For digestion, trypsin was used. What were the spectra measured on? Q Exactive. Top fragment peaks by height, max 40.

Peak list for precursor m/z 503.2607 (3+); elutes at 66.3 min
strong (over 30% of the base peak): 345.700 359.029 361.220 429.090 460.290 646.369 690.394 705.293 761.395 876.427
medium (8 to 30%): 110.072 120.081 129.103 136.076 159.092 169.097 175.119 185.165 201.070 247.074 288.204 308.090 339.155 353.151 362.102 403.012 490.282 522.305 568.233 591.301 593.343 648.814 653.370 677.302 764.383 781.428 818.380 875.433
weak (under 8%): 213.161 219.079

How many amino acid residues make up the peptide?
The peptide has 13 residues.

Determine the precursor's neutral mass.
It is 1506.760 Da, since (m/z − 1.00728) × 3 gives that value.

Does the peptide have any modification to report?
None.

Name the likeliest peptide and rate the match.
DSHLDHLPATVFR
ID confidence: secure
Runners-up: none close

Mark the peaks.
175.119 y1
522.305 y4
593.343 y5
690.394 y6
345.700 y6^2+
568.233 b5
705.293 b6
353.151 b6^2+
818.380 b7
677.302 a6
110.072 immonium H
120.081 immonium F

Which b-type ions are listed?
b5, b6 and b7.

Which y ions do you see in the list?
y1, y4, y5 and y6.